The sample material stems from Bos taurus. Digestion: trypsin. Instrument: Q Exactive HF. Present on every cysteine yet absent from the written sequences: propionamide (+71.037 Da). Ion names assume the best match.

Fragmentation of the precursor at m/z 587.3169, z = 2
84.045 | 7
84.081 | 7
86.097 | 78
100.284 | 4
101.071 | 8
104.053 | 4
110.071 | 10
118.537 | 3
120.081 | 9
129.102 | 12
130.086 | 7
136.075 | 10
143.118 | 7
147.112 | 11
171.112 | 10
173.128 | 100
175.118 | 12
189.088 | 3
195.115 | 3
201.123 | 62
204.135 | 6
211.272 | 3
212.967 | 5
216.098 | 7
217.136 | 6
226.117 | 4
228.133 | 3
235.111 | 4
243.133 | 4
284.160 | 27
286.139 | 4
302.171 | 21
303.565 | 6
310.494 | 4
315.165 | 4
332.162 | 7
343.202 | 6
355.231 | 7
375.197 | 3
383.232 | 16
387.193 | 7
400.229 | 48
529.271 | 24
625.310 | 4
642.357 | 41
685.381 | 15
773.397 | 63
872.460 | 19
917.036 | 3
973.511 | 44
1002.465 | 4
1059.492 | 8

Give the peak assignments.
84.05 imm. E-H2O, 86.10 imm. L/I, 104.05 imm. M, 173.13 a2, 175.12 y1, 201.12 b2, 226.12 PAG internal, 243.13 LE internal, 284.16 b3-H2O, 302.17 b3, 332.16 TVM internal, 383.23 b4-H2O, 400.23 y4, 529.27 y5, 642.36 y6, 773.40 y7, 872.46 y8, 973.51 y9

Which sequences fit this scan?
TVTVMLEPAGR (confidence 99%)

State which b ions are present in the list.
b2 and b3.

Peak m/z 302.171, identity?
The m/z 302.171 peak is b3, meaning the first 3 residues (TVT), charge 1+.

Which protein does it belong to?
Acyl-CoA thioesterase 4 (DNAL1, F1MS49), residues 2 to 12.